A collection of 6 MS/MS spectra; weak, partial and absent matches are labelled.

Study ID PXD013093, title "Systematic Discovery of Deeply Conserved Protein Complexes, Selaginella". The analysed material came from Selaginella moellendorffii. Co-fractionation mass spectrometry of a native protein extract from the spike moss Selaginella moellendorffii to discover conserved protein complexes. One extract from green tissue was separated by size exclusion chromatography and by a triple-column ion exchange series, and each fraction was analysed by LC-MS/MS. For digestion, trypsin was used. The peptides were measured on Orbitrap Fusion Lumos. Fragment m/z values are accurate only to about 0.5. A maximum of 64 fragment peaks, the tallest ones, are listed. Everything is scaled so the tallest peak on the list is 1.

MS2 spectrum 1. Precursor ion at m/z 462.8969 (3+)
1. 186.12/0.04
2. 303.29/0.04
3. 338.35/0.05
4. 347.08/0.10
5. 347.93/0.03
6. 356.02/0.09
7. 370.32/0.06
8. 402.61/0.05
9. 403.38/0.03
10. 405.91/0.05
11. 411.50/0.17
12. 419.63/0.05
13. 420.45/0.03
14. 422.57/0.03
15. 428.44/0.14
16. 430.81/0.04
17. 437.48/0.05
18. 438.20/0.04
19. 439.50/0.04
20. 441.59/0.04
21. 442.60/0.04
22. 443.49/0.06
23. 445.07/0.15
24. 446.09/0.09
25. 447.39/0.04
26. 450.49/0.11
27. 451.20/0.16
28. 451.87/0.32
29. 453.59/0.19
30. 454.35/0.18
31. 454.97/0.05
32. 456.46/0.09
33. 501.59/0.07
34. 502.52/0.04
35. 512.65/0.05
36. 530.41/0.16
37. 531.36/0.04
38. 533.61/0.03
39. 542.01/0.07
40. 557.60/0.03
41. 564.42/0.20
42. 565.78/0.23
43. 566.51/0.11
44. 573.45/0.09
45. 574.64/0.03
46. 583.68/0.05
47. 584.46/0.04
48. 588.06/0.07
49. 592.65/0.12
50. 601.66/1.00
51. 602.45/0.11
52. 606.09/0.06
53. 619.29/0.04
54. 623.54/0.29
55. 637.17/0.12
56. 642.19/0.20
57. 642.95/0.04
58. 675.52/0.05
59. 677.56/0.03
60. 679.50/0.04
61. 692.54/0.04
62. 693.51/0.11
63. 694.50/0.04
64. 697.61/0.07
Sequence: unassigned
Precursor neutral mass: 1385.669 Da

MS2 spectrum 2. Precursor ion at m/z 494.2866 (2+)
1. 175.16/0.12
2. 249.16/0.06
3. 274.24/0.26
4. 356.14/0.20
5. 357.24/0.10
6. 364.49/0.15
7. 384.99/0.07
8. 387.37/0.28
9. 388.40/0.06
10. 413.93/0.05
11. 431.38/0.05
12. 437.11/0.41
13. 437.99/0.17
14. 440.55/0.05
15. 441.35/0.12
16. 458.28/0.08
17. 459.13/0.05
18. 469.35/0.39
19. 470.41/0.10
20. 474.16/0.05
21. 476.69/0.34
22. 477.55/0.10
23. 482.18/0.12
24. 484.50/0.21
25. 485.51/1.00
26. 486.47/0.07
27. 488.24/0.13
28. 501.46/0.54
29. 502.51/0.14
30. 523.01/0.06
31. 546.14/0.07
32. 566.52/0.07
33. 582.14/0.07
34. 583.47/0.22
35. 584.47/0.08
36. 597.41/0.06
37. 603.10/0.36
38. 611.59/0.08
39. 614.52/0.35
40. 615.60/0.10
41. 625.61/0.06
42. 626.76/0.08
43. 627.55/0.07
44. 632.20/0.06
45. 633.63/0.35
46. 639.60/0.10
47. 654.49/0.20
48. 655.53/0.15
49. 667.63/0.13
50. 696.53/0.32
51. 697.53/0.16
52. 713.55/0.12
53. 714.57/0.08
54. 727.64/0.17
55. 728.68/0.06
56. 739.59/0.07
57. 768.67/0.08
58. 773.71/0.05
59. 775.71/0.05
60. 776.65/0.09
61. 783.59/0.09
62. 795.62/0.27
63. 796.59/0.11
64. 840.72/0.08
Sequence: EMLLNIVR (near certain, 98%)
Calculated monoisotopic mass: 986.5583 Da
Backbone bonds with an ion: 6 of 7
Precursor neutral mass: 986.559 Da
Identified fragments:
1. 175.16/0.12 <y1>
2. 249.16/0.06 <?>
3. 274.24/0.26 <y2>
4. 356.14/0.20 <?>
5. 357.24/0.10 <?>
6. 364.49/0.15 <y6(2+)>
7. 384.99/0.07 <?>
8. 387.37/0.28 <y3>
9. 388.40/0.06 <y3 iso1>
10. 413.93/0.05 <?>
11. 431.38/0.05 <?>
12. 437.11/0.41 <?>
13. 437.99/0.17 <?>
14. 440.55/0.05 <?>
15. 441.35/0.12 <?>
16. 458.28/0.08 <?>
17. 459.13/0.05 <?>
18. 469.35/0.39 <b4-H2O>
19. 470.41/0.10 <b4-H2O iso1>
20. 474.16/0.05 <?>
21. 476.69/0.34 <?>
22. 477.55/0.10 <?>
23. 482.18/0.12 <?>
24. 484.50/0.21 <?>
25. 485.51/1.00 <precursor-H2O(2+)>
26. 486.47/0.07 <?>
27. 488.24/0.13 <?>
28. 501.46/0.54 <y4>
29. 502.51/0.14 <y4 iso1>
30. 523.01/0.06 <?>
31. 546.14/0.07 <?>
32. 566.52/0.07 <?>
33. 582.14/0.07 <?>
34. 583.47/0.22 <b5-H2O>
35. 584.47/0.08 <?>
36. 597.41/0.06 <y5-NH3>
37. 603.10/0.36 <?>
38. 611.59/0.08 <?>
39. 614.52/0.35 <y5>
40. 615.60/0.10 <y5 iso1>
41. 625.61/0.06 <?>
42. 626.76/0.08 <?>
43. 627.55/0.07 <?>
44. 632.20/0.06 <?>
45. 633.63/0.35 <?>
46. 639.60/0.10 <?>
47. 654.49/0.20 <?>
48. 655.53/0.15 <?>
49. 667.63/0.13 <?>
50. 696.53/0.32 <b6-H2O>
51. 697.53/0.16 <b6-H2O iso1>
52. 713.55/0.12 <?>
53. 714.57/0.08 <?>
54. 727.64/0.17 <y6>
55. 728.68/0.06 <y6 iso1>
56. 739.59/0.07 <?>
57. 768.67/0.08 <?>
58. 773.71/0.05 <?>
59. 775.71/0.05 <?>
60. 776.65/0.09 <?>
61. 783.59/0.09 <?>
62. 795.62/0.27 <b7-H2O>
63. 796.59/0.11 <b7-H2O iso1>
64. 840.72/0.08 <?>

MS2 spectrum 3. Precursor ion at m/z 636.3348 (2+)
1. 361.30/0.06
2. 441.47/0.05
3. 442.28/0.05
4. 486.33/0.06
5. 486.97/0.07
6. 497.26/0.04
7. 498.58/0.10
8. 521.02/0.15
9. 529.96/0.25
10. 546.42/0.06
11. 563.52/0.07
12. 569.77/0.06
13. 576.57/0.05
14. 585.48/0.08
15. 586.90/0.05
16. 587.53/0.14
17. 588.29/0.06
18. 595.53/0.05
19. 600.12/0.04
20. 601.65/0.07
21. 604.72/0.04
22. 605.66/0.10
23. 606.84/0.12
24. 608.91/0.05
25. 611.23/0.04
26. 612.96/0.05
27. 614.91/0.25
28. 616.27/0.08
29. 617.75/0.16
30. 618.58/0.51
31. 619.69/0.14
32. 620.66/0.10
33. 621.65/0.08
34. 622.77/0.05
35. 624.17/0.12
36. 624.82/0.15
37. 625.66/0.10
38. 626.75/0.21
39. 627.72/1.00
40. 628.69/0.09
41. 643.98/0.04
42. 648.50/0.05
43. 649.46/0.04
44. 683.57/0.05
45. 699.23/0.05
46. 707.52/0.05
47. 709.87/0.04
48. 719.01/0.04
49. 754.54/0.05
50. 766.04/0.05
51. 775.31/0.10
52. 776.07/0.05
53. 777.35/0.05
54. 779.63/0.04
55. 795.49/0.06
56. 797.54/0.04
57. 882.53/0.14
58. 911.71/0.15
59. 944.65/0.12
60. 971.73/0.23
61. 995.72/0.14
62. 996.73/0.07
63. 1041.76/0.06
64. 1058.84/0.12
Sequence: VNSPVSTSPEVR (toss-up, 40%)
Precursor neutral mass: 1270.655 Da
Identified fragments:
1. 361.30/0.06 <?>
2. 441.47/0.05 <?>
3. 442.28/0.05 <?>
4. 486.33/0.06 <?>
5. 486.97/0.07 <?>
6. 497.26/0.04 <?>
7. 498.58/0.10 <?>
8. 521.02/0.15 <?>
9. 529.96/0.25 <y10(2+)>
10. 546.42/0.06 <?>
11. 563.52/0.07 <?>
12. 569.77/0.06 <?>
13. 576.57/0.05 <?>
14. 585.48/0.08 <?>
15. 586.90/0.05 <?>
16. 587.53/0.14 <y5>
17. 588.29/0.06 <?>
18. 595.53/0.05 <?>
19. 600.12/0.04 <?>
20. 601.65/0.07 <?>
21. 604.72/0.04 <?>
22. 605.66/0.10 <?>
23. 606.84/0.12 <?>
24. 608.91/0.05 <?>
25. 611.23/0.04 <?>
26. 612.96/0.05 <?>
27. 614.91/0.25 <?>
28. 616.27/0.08 <?>
29. 617.75/0.16 <?>
30. 618.58/0.51 <?>
31. 619.69/0.14 <?>
32. 620.66/0.10 <?>
33. 621.65/0.08 <?>
34. 622.77/0.05 <?>
35. 624.17/0.12 <?>
36. 624.82/0.15 <?>
37. 625.66/0.10 <?>
38. 626.75/0.21 <?>
39. 627.72/1.00 <precursor-H2O(2+)>
40. 628.69/0.09 <?>
41. 643.98/0.04 <?>
42. 648.50/0.05 <?>
43. 649.46/0.04 <?>
44. 683.57/0.05 <?>
45. 699.23/0.05 <?>
46. 707.52/0.05 <?>
47. 709.87/0.04 <?>
48. 719.01/0.04 <?>
49. 754.54/0.05 <b8-H2O>
50. 766.04/0.05 <?>
51. 775.31/0.10 <?>
52. 776.07/0.05 <?>
53. 777.35/0.05 <?>
54. 779.63/0.04 <?>
55. 795.49/0.06 <?>
56. 797.54/0.04 <?>
57. 882.53/0.14 <?>
58. 911.71/0.15 <?>
59. 944.65/0.12 <?>
60. 971.73/0.23 <y9>
61. 995.72/0.14 <?>
62. 996.73/0.07 <?>
63. 1041.76/0.06 <y10-NH3>
64. 1058.84/0.12 <y10>

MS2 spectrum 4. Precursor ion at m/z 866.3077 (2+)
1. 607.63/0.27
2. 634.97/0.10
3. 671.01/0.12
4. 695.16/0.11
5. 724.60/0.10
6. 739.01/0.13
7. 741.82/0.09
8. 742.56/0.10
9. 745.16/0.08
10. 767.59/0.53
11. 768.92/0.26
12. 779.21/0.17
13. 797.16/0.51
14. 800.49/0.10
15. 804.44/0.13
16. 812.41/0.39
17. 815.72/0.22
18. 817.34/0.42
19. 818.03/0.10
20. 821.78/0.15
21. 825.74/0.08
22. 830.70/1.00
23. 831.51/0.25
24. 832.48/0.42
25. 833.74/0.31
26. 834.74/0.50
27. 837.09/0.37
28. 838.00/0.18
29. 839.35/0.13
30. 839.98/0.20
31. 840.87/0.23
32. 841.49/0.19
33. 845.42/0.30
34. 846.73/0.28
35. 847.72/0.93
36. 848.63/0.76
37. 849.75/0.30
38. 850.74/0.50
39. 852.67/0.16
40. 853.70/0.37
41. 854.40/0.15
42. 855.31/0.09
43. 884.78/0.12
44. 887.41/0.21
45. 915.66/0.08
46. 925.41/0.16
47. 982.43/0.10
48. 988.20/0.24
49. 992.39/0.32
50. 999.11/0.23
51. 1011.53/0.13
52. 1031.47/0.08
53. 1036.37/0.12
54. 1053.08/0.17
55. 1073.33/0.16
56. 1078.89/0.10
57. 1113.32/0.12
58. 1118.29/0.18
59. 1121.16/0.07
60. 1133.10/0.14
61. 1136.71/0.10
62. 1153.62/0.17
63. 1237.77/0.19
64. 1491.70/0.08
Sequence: unidentified
Precursor neutral mass: 1730.601 Da

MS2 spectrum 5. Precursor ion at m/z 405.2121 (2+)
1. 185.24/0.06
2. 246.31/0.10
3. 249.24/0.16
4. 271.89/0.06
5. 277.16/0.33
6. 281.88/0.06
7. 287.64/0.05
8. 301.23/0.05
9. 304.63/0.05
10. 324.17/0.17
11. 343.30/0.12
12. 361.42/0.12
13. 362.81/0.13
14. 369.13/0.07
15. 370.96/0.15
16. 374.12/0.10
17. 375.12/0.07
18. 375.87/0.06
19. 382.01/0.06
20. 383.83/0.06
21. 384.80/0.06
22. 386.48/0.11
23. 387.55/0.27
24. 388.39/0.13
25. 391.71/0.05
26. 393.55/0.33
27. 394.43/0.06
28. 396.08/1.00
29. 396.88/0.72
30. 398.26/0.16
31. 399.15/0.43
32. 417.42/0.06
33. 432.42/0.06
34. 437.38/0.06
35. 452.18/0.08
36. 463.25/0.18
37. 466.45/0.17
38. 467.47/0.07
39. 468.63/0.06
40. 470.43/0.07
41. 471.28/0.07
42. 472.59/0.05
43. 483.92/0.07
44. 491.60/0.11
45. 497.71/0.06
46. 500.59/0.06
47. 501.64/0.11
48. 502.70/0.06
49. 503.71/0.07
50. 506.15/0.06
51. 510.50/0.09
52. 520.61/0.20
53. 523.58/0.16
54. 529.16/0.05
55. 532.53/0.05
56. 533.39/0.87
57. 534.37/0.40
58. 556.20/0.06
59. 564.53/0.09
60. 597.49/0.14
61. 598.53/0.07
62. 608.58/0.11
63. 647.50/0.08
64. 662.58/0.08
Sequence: unassigned
Precursor neutral mass: 808.410 Da

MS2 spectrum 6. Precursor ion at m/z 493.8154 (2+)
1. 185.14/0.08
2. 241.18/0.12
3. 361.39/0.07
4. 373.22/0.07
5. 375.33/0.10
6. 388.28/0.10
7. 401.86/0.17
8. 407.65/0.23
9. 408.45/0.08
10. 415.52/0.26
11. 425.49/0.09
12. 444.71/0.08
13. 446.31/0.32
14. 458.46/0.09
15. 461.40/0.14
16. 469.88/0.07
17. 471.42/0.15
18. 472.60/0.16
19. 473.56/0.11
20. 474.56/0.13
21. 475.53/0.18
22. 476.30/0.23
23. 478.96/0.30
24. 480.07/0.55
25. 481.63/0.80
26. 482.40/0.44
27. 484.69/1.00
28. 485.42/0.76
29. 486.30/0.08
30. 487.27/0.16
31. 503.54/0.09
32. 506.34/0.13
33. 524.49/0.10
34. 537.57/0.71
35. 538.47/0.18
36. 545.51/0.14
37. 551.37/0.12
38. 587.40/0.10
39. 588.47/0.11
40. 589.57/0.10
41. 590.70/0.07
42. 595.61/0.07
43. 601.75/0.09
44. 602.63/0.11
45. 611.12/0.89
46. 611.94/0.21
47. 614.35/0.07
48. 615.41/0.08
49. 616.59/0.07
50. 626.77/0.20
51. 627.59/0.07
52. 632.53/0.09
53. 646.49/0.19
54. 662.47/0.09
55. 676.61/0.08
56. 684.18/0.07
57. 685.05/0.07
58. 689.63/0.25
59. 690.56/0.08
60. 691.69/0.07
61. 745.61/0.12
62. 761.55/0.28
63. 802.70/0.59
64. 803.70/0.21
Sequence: ALLTVQTLK (toss-up, 50%)
Precursor neutral mass: 985.616 Da
Identified fragments:
1. 185.14/0.08 <b2>
2. 241.18/0.12 <?>
3. 361.39/0.07 <y3>
4. 373.22/0.07 <?>
5. 375.33/0.10 <?>
6. 388.28/0.10 <?>
7. 401.86/0.17 <?>
8. 407.65/0.23 <?>
9. 408.45/0.08 <?>
10. 415.52/0.26 <?>
11. 425.49/0.09 <?>
12. 444.71/0.08 <?>
13. 446.31/0.32 <?>
14. 458.46/0.09 <y8(2+)>
15. 461.40/0.14 <?>
16. 469.88/0.07 <?>
17. 471.42/0.15 <y4-H2O>
18. 472.60/0.16 <?>
19. 473.56/0.11 <?>
20. 474.56/0.13 <?>
21. 475.53/0.18 <?>
22. 476.30/0.23 <?>
23. 478.96/0.30 <?>
24. 480.07/0.55 <?>
25. 481.63/0.80 <?>
26. 482.40/0.44 <?>
27. 484.69/1.00 <precursor-H2O(2+)>
28. 485.42/0.76 <?>
29. 486.30/0.08 <?>
30. 487.27/0.16 <?>
31. 503.54/0.09 <?>
32. 506.34/0.13 <?>
33. 524.49/0.10 <?>
34. 537.57/0.71 <?>
35. 538.47/0.18 <?>
36. 545.51/0.14 <?>
37. 551.37/0.12 <?>
38. 587.40/0.10 <?>
39. 588.47/0.11 <y5>
40. 589.57/0.10 <?>
41. 590.70/0.07 <?>
42. 595.61/0.07 <?>
43. 601.75/0.09 <?>
44. 602.63/0.11 <?>
45. 611.12/0.89 <?>
46. 611.94/0.21 <?>
47. 614.35/0.07 <?>
48. 615.41/0.08 <?>
49. 616.59/0.07 <?>
50. 626.77/0.20 <?>
51. 627.59/0.07 <?>
52. 632.53/0.09 <?>
53. 646.49/0.19 <?>
54. 662.47/0.09 <?>
55. 676.61/0.08 <?>
56. 684.18/0.07 <?>
57. 685.05/0.07 <?>
58. 689.63/0.25 <y6>
59. 690.56/0.08 <y6 iso1>
60. 691.69/0.07 <?>
61. 745.61/0.12 <?>
62. 761.55/0.28 <?>
63. 802.70/0.59 <y7>
64. 803.70/0.21 <y7 iso1>